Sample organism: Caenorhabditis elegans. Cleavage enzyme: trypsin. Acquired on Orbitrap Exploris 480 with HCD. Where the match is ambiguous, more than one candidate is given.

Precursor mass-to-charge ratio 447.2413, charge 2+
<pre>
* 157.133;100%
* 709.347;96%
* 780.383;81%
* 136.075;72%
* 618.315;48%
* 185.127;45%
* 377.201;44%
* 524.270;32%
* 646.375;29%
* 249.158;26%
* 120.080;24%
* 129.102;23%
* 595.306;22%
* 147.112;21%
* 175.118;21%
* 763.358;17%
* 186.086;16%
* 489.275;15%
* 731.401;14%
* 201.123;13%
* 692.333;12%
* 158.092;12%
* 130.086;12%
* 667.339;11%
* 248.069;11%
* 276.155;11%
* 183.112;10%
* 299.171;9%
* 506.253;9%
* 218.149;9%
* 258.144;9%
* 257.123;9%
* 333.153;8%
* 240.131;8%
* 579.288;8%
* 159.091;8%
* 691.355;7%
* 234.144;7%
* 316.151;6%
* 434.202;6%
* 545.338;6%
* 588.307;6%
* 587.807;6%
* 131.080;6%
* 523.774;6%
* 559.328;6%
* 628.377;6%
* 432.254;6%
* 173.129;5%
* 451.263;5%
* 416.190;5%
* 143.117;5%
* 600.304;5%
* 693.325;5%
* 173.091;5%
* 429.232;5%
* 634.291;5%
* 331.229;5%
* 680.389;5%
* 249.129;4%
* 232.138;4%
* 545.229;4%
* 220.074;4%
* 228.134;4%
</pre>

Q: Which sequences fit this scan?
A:
* LANAFTEK (99%)

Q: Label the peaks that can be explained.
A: 120.08 imm F, 129.10 y1-H2O, 130.09 y1-NH3, 147.11 y1, 157.13 a2, 158.09 internal AN-CO, 185.13 b2, 186.09 internal AN, 257.12 internal ANA, 258.14 y2-H2O, 276.16 y2, 299.17 b3, 333.15 internal NAF, 377.20 y3, 434.20 internal NAFT, 506.25 y4-H2O, 524.27 y4, 595.31 y5, 600.30 b6-H2O, 618.32 b6, 709.35 y6, 763.36 y7-NH3, 780.38 y7

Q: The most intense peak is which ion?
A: For m/z 157.133, the assignment is a2: the first 2 residues (LA), charge 1+, minus CO.